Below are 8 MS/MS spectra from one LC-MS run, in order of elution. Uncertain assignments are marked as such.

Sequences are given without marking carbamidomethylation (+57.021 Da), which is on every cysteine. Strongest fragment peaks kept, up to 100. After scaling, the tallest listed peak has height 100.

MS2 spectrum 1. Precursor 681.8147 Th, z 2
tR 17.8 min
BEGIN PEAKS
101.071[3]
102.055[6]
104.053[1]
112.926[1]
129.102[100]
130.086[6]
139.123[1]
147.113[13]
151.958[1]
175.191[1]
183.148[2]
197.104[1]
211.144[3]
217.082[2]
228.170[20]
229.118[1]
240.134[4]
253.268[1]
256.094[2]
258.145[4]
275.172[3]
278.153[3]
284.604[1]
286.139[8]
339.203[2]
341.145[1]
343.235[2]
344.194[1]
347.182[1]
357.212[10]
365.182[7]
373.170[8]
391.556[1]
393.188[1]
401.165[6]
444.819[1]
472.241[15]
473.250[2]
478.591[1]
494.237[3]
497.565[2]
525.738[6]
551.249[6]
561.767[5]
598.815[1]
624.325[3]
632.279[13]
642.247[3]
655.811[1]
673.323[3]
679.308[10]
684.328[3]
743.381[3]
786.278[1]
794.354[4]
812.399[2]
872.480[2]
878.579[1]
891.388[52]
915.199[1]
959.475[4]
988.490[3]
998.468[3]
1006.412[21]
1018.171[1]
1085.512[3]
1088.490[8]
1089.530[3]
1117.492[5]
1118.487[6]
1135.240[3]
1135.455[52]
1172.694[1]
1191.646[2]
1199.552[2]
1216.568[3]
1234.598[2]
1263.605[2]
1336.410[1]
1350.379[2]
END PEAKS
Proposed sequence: VKEDPDQGESMK
Confidence: very strong
Calculated monoisotopic mass: 1361.6133 Da
Explained intensity: 72%
Residues the ladder does not order: P5-D6, G8-E9
Annotation: 129.102 -> y1-H2O | 891.388 -> y8 | 1135.455 -> y10 | 1006.412 -> y9 | 228.170 -> b2 | 472.241 -> b4 | 632.279 -> y11²⁺ | 147.113 -> y1 | 357.212 -> b3 | 679.308 -> y6 | 373.170 -> internal KED | 365.182 -> y3 | 130.086 -> y1-NH3 | 551.249 -> y5 | 102.055 -> imm(E) | 240.134 -> internal KE-H2O | 258.145 -> internal KE | 101.071 -> imm(Q) | 278.153 -> y2 | 211.144 -> b2-NH3 | 339.203 -> b3-H2O | 217.082 -> internal ES | 104.053 -> imm(M) | 341.145 -> internal PDQ

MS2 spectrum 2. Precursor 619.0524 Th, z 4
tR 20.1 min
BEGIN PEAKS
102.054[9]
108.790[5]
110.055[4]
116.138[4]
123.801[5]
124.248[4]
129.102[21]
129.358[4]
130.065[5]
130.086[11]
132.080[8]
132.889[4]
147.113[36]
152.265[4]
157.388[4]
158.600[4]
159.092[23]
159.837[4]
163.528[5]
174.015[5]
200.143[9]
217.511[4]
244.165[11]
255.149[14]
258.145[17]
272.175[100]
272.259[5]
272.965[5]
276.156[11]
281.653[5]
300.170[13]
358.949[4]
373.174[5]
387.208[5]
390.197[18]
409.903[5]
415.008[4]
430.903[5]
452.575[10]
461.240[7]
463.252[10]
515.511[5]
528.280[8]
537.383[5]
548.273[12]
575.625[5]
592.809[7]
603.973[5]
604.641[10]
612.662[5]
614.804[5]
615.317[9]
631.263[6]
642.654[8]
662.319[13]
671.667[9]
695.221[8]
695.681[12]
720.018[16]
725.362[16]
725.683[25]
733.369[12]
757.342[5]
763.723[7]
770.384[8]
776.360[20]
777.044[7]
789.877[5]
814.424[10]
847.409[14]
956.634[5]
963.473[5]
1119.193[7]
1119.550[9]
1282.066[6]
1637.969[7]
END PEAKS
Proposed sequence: WIPARSTRRDDNSAANNSANEK
Confidence: strong
Calculated monoisotopic mass: 2472.1854 Da
Explained intensity: 53%
Residues the ladder does not order: W1-I2, P3-A14
Annotation: 272.175 -> a2 | 147.113 -> y1 | 159.092 -> imm(W) | 129.102 -> y1-H2O | 776.360 -> y7 | 390.197 -> y3 | 258.145 -> y2-H2O | 725.362 -> y20³⁺ | 847.409 -> y8 | 662.319 -> y6 | 300.170 -> b2 | 733.369 -> b20³⁺ | 548.273 -> y5 | 130.086 -> y1-NH3 | 276.156 -> y2 | 604.641 -> b16³⁺ | 102.054 -> imm(E) | 671.667 -> b18³⁺ | 642.654 -> b17³⁺ | 461.240 -> y4 | 614.804 -> parent-NH3⁴⁺ | 963.473 -> b17²⁺ | 373.174 -> y3-NH3

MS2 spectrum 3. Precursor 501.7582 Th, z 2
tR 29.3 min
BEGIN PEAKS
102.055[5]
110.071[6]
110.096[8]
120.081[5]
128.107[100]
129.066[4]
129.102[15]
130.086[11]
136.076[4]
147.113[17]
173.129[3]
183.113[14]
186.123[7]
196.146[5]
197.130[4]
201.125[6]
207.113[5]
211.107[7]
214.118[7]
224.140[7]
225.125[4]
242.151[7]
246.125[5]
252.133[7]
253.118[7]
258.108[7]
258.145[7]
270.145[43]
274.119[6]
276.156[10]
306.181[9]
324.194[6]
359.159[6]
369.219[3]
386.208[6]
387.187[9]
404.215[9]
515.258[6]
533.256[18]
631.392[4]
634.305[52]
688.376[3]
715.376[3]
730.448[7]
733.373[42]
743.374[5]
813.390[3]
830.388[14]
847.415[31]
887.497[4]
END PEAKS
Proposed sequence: [Acetyl]-LNVTEQEK
Confidence: very strong
Calculated monoisotopic mass: 1001.5029 Da
Explained intensity: 79%
Residues the ladder does not order: none
Annotation: 128.107 -> a1 | 634.305 -> y5 | 270.145 -> b2 | 733.373 -> y6 | 847.415 -> y7 | 533.256 -> y4 | 147.113 -> y1 | 129.102 -> y1-H2O | 830.388 -> y7-NH3 | 183.113 -> internal VT-H2O | 130.086 -> y1-NH3 | 276.156 -> y2 | 387.187 -> y3-NH3 | 404.215 -> y3 | 252.133 -> b2-H2O | 253.118 -> b2-NH3 | 186.123 -> internal NV-CO | 214.118 -> internal NV | 258.108 -> internal EQ | 242.151 -> a2 | 258.145 -> y2-H2O | 201.125 -> internal VT | 359.159 -> internal TEQ | 386.208 -> y3-H2O | 102.055 -> imm(E) | 173.129 -> internal VT-CO

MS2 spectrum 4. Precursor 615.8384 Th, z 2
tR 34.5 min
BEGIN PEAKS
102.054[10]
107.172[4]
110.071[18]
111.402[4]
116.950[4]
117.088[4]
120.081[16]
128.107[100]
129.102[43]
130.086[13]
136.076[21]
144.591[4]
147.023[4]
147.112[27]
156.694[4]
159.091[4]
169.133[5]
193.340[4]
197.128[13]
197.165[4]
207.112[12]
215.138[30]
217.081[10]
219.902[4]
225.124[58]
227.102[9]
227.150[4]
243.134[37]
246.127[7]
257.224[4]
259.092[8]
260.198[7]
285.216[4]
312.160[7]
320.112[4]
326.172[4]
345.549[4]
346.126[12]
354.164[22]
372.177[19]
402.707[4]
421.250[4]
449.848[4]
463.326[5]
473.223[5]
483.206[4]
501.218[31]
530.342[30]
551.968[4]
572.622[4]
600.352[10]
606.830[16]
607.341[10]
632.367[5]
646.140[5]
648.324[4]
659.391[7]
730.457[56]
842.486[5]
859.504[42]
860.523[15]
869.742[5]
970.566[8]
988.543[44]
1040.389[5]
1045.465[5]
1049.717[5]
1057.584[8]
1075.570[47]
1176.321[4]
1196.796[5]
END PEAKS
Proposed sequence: [Acetyl]-LSEELSGGRLK
Confidence: moderate
Other possibilities: [Acetyl]-LSEELSGGRIK (very weak)
Leucine and isoleucine cannot be told apart here.
Annotation (best match): 128.107 -> a1 | 225.124 -> b2-H2O | 730.457 -> y7 | 1075.570 -> y10 | 988.543 -> y9 | 129.102 -> y1-H2O | 859.504 -> y8 | 243.134 -> b2 | 501.218 -> b4 | 530.342 -> y5 | 215.138 -> a2 | 147.112 -> y1 | 354.164 -> b3-H2O | 372.177 -> b3 | 606.830 -> parent-H2O²⁺ | 130.086 -> y1-NH3 | 346.126 -> internal SEE | 217.081 -> internal SE | 102.054 -> imm(E) | 600.352 -> y6-NH3 | 259.092 -> internal EE | 260.198 -> y2 | 842.486 -> y8-NH3 | 473.223 -> a4 | 483.206 -> b4-H2O | 421.250 -> y8-H2O²⁺

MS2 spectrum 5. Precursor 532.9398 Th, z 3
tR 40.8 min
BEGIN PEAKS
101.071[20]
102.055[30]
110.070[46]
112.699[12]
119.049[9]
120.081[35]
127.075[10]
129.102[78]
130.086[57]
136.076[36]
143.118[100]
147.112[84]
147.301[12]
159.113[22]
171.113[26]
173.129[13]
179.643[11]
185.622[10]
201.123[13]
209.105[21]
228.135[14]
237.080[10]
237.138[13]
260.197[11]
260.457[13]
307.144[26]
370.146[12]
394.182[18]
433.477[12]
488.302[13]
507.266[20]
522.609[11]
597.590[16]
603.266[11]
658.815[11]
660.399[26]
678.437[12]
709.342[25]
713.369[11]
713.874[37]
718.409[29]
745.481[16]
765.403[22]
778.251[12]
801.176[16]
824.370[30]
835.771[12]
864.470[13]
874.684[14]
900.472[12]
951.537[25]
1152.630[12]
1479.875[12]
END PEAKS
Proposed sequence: AVLRYGLDSDLSCK
Confidence: strong
Calculated monoisotopic mass: 1595.7977 Da
Explained intensity: 37%
Residues the ladder does not order: A1-V2, L3-D10
Annotation: 143.118 -> a2 | 147.112 -> y1 | 129.102 -> y1-H2O | 130.086 -> y1-NH3 | 136.076 -> imm(Y) | 171.113 -> b2 | 307.144 -> y2 | 507.266 -> y4 | 394.182 -> y3

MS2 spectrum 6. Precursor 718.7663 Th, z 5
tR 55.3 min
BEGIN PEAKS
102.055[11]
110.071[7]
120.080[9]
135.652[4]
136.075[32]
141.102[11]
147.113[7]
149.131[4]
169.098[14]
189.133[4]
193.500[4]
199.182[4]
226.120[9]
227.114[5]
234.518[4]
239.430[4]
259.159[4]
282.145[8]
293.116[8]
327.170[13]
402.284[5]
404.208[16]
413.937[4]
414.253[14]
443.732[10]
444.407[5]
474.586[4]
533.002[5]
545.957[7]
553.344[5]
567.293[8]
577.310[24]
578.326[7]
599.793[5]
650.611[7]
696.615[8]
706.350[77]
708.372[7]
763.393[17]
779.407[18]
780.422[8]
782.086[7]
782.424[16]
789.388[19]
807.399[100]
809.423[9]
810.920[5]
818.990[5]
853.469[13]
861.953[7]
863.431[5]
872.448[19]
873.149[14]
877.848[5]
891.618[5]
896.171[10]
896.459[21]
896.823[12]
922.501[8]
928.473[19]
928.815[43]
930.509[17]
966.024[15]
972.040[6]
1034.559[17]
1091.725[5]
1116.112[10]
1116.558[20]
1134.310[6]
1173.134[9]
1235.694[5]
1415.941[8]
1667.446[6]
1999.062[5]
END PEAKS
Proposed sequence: SRGIYETPAGTILYHAHLDIEAFTMDREVRK
Confidence: strong
Calculated monoisotopic mass: 3588.8147 Da
Explained intensity: 58%
Residues the ladder does not order: S1-I4, P8-A9, G10-T11, I12-H17, L18-F23, T24-E28, V29-R30
Annotation: 807.399 -> b7 | 706.350 -> b6 | 928.815 -> y24³⁺ M+1 | 136.075 -> imm(Y) | 577.310 -> b5 | 789.388 -> b7-H2O | 928.473 -> y24³⁺ | 872.448 -> y22³⁺ | 779.407 -> a7 | 1034.559 -> y8 | 404.208 -> b7²⁺ | 169.098 -> internal PA | 414.253 -> b4 | 327.170 -> internal TPAG | 102.055 -> imm(E) | 141.102 -> internal PA-CO | 443.732 -> b8-H2O²⁺ | 120.080 -> imm(F) | 226.120 -> internal PAG | 567.293 -> b11²⁺ | 293.116 -> internal YE | 110.071 -> imm(H) | 861.953 -> y14²⁺ | 147.113 -> y1 | 227.114 -> b2-NH3 | 402.284 -> y3

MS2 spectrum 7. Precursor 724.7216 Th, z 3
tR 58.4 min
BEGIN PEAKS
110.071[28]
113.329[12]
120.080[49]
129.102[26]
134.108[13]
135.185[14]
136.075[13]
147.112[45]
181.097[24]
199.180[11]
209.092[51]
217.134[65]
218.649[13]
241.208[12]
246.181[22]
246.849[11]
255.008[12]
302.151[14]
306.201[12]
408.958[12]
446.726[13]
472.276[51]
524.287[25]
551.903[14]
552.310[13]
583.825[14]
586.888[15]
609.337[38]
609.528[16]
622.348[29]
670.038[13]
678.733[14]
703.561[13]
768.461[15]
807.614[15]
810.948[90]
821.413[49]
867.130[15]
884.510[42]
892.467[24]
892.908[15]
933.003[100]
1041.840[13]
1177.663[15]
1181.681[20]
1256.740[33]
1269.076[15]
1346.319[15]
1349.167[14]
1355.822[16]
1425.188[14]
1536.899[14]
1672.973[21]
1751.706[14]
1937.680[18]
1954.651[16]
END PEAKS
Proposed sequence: [Gln->pyro-Glu]-QPVPFGLVRFGVAPDHPEVK
Confidence: strong
Calculated monoisotopic mass: 2171.1528 Da
Explained intensity: 47%
Residues the ladder does not order: Q1-P2, P4-F5, G6-V12, P14-D15, P17-E18
Annotation: 933.003 -> y17²⁺ | 810.948 -> y15²⁺ | 472.276 -> y4 | 209.092 -> b2 | 821.413 -> y7 | 120.080 -> imm(F) | 147.112 -> y1 | 609.337 -> y5 | 110.071 -> imm(H) | 129.102 -> y1-H2O | 892.467 -> y8 | 181.097 -> a2 | 246.181 -> y2 | 302.151 -> internal PFG | 446.726 -> y8²⁺

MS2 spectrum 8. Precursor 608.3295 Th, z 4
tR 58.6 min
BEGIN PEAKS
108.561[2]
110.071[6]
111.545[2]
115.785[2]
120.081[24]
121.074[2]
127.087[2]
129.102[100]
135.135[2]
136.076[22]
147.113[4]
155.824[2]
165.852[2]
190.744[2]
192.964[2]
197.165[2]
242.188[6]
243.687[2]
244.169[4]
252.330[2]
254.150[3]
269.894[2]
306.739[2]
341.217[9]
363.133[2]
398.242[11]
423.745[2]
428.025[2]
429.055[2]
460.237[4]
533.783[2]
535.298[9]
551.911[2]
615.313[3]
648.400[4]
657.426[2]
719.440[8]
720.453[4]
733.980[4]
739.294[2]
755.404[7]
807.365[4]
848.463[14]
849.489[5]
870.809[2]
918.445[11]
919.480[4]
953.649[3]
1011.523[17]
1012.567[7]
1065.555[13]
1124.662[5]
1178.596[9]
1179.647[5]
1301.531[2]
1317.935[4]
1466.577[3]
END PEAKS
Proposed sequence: IKPMVRDGVYFLYEALHGPPK
Confidence: strong
Calculated monoisotopic mass: 2429.2930 Da
Explained intensity: 58%
Residues the ladder does not order: I1-K2, P3-L12, E14-L16
Annotation: 129.102 -> y1-H2O | 120.081 -> imm(F) | 136.076 -> imm(Y) | 1011.523 -> y9 | 848.463 -> y8 | 398.242 -> y4 | 341.217 -> y3 | 535.298 -> y5 | 242.188 -> b2 | 110.071 -> imm(H) | 244.169 -> y2 | 147.113 -> y1

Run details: The sample was taken from Homo sapiens. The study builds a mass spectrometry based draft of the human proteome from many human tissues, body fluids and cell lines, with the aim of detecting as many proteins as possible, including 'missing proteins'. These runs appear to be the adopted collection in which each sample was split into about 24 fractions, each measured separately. Proteolysis was carried out with trypsin. The data were collected using HCD fragmentation.